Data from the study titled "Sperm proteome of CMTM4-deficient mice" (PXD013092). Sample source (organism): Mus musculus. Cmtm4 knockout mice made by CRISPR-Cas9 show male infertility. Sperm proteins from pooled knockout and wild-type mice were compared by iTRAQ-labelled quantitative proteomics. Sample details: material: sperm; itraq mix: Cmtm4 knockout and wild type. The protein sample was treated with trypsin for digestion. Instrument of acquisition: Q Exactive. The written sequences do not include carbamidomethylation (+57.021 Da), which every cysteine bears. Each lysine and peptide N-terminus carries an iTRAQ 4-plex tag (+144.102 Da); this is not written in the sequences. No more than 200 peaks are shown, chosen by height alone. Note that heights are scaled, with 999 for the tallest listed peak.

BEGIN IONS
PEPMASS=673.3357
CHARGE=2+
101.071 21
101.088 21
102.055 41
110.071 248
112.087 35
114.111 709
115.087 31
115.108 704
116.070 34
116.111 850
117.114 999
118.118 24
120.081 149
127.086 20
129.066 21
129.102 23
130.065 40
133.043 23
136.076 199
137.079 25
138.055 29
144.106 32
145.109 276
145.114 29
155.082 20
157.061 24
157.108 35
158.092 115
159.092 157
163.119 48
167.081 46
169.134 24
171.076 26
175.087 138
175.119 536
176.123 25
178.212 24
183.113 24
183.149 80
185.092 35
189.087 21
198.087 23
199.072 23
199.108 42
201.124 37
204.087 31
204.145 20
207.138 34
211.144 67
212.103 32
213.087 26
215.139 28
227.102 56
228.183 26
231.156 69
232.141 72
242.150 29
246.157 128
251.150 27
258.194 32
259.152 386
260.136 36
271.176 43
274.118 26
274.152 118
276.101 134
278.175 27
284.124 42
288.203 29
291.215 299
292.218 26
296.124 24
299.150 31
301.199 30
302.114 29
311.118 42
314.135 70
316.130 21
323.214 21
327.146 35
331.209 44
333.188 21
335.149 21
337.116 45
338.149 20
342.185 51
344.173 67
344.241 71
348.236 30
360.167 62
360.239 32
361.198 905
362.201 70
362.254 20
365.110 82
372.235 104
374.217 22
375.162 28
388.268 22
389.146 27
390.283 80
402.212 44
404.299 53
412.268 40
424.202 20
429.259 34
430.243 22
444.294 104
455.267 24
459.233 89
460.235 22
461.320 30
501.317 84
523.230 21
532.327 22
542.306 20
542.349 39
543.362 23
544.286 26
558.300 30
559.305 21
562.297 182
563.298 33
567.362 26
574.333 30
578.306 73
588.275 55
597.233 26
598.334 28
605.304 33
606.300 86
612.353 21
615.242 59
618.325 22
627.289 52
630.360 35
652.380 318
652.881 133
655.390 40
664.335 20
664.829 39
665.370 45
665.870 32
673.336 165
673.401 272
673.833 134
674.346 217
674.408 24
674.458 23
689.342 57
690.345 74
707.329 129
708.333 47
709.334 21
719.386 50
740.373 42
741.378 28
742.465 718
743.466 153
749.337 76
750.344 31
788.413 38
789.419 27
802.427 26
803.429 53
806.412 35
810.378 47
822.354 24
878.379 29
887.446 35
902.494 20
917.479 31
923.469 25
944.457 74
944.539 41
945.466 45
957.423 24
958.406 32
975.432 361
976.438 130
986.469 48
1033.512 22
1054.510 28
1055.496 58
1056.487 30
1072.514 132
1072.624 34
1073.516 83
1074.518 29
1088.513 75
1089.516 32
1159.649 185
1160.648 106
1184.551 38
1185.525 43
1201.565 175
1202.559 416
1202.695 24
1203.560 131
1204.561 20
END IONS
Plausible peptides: none found